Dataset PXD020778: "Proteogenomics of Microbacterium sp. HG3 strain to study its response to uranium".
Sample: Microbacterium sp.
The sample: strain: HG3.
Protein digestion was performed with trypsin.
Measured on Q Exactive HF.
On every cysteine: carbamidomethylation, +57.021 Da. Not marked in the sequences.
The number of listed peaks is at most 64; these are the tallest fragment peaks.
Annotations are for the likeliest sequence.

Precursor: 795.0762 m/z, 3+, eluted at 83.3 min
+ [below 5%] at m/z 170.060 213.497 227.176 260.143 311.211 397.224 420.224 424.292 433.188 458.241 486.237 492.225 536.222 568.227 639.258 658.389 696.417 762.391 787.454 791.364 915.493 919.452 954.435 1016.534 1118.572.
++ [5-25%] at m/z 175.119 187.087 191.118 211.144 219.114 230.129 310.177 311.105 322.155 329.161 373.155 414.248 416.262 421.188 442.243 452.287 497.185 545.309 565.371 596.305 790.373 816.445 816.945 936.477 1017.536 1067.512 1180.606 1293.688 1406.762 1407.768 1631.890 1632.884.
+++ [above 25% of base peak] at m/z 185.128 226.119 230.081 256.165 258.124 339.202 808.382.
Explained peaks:
* 310.177 = y2 +YK
* 596.305 = y5 +GTQ
* 808.382 = y7 +PD
* 936.477 = y8 +K
* 1067.512 = y9 +M
* 1180.606 = y10 +L
* 1293.688 = y11 +I
* 1406.762 = y12 +I
* 1631.890 = y14 +PQ
* 816.445 = y14²⁺
* 185.128 = b2 +IA
* 256.165 = b3 +A
* 442.243 = b4 +W
* 420.224 = y3-H2O
* 790.373 = y7-H2O
* 791.364 = y7-NH3
* 919.452 = y8-NH3
* 414.248 = a4
* 226.119 = internal PQ
* 227.176 = internal II
* 230.129 = internal AW-CO
* 258.124 = internal AW
* 260.143 = internal MK
* 311.105 = internal YM(+15.99)
* 329.161 = internal AAW
* 339.202 = internal PQI
* 373.155 = internal M(+15.99)PQ
* 421.188 = internal AWY
* 452.287 = internal PQII
* 486.237 = internal M(+15.99)PQI
* 492.225 = internal AAWY
* 497.185 = internal WYM(+15.99)
* 565.371 = internal PQIIL
* 816.945 = y14²⁺ isotope
* 1407.768 = y12 isotope
* 1632.884 = y14 isotope
Likeliest peptide: IAAWYM(+15.99)PQIILMKPDGTQYK
Probability: 99%
Other possibilities: none in contention
Monoisotopic mass: 2382.2116 Da
Bond coverage: 12 of 19
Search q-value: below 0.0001
Order not shown by the fragments: I1-A2, Y5-M6, P7-Q8, P14-D15, G16-Q18, Y19-K20